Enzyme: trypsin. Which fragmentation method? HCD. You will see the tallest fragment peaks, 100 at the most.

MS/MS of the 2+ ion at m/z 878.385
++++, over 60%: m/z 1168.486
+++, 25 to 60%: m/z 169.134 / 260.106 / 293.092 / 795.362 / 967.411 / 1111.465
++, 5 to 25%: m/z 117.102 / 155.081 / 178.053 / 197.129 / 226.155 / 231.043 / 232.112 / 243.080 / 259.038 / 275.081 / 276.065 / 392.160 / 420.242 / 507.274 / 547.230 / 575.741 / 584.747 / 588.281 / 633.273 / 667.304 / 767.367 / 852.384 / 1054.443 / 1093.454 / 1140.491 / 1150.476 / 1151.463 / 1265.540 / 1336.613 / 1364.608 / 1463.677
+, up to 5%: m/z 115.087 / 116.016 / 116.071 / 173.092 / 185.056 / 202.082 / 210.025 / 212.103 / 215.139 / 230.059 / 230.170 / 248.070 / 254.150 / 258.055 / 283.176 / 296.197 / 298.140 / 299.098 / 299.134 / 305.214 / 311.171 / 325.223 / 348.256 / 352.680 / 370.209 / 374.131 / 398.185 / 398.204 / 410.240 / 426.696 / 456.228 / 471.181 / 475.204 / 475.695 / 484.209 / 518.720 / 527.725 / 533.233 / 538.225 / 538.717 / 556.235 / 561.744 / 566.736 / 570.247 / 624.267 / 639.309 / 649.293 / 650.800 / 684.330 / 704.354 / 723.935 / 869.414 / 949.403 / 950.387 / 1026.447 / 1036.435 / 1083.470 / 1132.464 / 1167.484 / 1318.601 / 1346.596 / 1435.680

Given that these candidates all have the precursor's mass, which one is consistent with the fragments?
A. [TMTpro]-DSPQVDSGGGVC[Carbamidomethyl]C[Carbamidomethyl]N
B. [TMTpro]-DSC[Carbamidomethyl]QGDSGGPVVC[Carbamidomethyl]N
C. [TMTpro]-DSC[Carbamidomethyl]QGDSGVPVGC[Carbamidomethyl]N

B

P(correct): 99%
Marked peaks: GP internal = 155.081 | PV-CO internal = 169.134 | PV internal = 197.129 | SGG internal = 202.082 | GGP internal = 212.103 | SC[Carbamidomethyl]-H2O internal = 230.059 | VC[Carbamidomethyl]-CO internal = 232.112 | SC[Carbamidomethyl] internal = 248.070 | GPV internal = 254.150 | VC[Carbamidomethyl] internal = 260.106 | y2-H2O = 275.081 | y2-NH3 = 276.065 | y2 = 293.092 | PVV internal = 296.197 | SGGP internal = 299.134 | whole tag = 305.214 | GGPV internal = 311.171 | y3 = 392.160 | b1 = 420.242 | PVVC[Carbamidomethyl] internal = 456.228 | b2 = 507.274 | y5 = 588.281 | a3 = 639.309 | b3-H2O = 649.293 | b3 = 667.304 | a4 = 767.367 | b4 = 795.362 | b5 = 852.384 | b6-H2O = 949.403 | b6-NH3 = 950.387 | b6 = 967.411 | a7 = 1026.447 | b7-H2O = 1036.435 | b7 = 1054.443 | a8 = 1083.470 | b8-H2O = 1093.454 | b8 = 1111.465 | a9 = 1140.491 | b9-H2O = 1150.476 | b9-NH3 = 1151.463 | b9 = 1168.486 | b10 = 1265.540 | a11 = 1336.613 | b11-H2O = 1346.596 | b11 = 1364.608 | a12 = 1435.680 | b12 = 1463.677